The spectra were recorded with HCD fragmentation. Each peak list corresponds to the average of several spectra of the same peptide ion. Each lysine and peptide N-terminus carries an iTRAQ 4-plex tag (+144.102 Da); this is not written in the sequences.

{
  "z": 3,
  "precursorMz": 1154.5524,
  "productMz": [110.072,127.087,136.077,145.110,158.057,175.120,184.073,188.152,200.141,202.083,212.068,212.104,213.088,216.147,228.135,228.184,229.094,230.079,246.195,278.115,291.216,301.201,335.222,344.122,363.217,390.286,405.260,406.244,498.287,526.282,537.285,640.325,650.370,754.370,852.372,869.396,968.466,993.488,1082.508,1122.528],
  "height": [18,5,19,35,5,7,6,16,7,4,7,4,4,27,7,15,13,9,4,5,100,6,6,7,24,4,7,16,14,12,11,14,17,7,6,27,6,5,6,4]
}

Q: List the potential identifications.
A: AFYNNDVNIDNMGNINNKENNDLMDK, high, 99%

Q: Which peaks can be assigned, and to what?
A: 291.22: y1+; 406.24: y2+; 537.29: y3+; 650.37: y4+; 993.49: y7+; 1122.53: y8+; 216.15: b1+; 363.22: b2+; 526.28: b3+; 640.33: b4+; 754.37: b5+; 869.40: b6+; 968.47: b7+; 1082.51: b8+; 852.37: b6-NH3+; 188.15: a1+; 335.22: a2+; 498.29: a3+; 200.14: int(NI-CO); 202.08: int(ND-CO); 228.14: int(NI); 229.09: int(NN); 230.08: int(ND); 278.12: int(YN); 344.12: int(NND); 136.08: imm. Y; 145.11: tag ion

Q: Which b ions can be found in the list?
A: b1, b2, b3, b4, b5, b6, b7 and b8.